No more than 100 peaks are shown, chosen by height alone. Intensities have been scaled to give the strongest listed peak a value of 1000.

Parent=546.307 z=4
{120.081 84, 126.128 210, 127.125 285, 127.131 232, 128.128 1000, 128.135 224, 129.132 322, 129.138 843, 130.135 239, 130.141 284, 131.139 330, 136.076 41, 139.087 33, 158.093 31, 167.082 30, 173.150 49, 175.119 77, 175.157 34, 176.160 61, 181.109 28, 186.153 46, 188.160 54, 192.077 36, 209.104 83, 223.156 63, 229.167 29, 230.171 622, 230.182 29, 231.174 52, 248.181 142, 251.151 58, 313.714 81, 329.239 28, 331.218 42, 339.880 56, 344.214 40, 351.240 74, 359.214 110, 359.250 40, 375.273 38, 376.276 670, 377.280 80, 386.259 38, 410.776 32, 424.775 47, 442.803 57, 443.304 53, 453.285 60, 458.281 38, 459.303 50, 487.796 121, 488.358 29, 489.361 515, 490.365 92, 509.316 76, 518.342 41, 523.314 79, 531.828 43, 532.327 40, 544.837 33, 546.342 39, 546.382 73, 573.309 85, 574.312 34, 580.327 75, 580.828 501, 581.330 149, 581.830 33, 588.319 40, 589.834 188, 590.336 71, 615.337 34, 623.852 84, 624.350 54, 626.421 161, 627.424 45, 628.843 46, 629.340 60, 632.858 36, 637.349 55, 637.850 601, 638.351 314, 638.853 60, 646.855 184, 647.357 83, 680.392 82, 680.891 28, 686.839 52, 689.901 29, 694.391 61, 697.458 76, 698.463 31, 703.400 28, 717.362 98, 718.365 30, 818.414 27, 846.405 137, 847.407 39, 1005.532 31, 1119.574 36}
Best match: [+229.1629]-NK[+229.1629]FGS[+79.9663]ADNIAHLK[+229.1629]
Assignment confidence: 99%
Other candidates: nothing close
Modifications: a TMT 6/10/11-plex tag on the N-terminus, a TMT 6/10/11-plex tag on K2, phosphorylation on S5 and a TMT 6/10/11-plex tag on K13
Molecular formula: C86[13C]12H160N22[15N]3O28P
Monoisotopic mass: 2181.1916 Da
Intensity explained: 73%
Backbone bonds with an ion: 9 of 12
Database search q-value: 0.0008
Residues whose order the peaks leave open: S5-N8
Matched peaks: 120.081 [imm F]; 126.128 [reporter]; 127.125 [reporter]; 127.131 [reporter]; 128.128 [reporter]; 128.135 [reporter]; 129.132 [reporter]; 129.138 [reporter]; 130.135 [reporter]; 130.141 [reporter]; 131.139 [reporter]; 181.109 [int(AH-CO)]; 209.104 [int(AH)]; 223.156 [int(HL-CO)]; 230.171 [intact tag]; 231.174 [intact tag isotope]; 251.151 [int(HL)]; 313.714 [y3²⁺]; 344.214 [b1]; 351.240 [b2²⁺]; 359.250 [y1-NH3]; 376.276 [y1]; 377.280 [y1 isotope]; 424.775 [b3²⁺]; 453.285 [b4²⁺]; 487.796 [b5-H3PO4²⁺]; 489.361 [y2]; 490.365 [y2 isotope]; 523.314 [b6-H3PO4²⁺]; 580.828 [b7-H3PO4²⁺]; 581.330 [b7-H3PO4²⁺ isotope]; 581.830 [b7-H3PO4²⁺ 2nd isotope]; 626.421 [y3]; 627.424 [y3 isotope]; 637.850 [b8-H3PO4²⁺]; 638.351 [b8-H3PO4²⁺ isotope]; 638.853 [b8-H3PO4²⁺ 2nd isotope]; 686.839 [b8²⁺]; 694.391 [b9-H3PO4²⁺]; 697.458 [y4]; 698.463 [y4 isotope]

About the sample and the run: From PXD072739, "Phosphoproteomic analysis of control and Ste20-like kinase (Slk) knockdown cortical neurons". Taxonomy: Mus musculus. Neurons lysed in SDS buffer with phosphatase inhibitors, lyophilized, trypsin digested, TMT10plex labelled, pooled, phosphopeptide enriched, fractionated by hydrophilic ion chromatography, analysed by nano LC-MS/MS on a Q Exactive. Recorded for this sample: material: cultured cortical neurons; time: 14-15 days in vitro; medium: Basal Medium Eagle with B-27, FBS, glucose, L-glutamine; extract: phosphopeptide enrichment; mixed conditions: control vector (channels 126-128C) and Slk knockdown shRNA (channels 129N-131). Proteins were subjected to digestion with trypsin. Instrument = Q Exactive; fragmentation = HCD.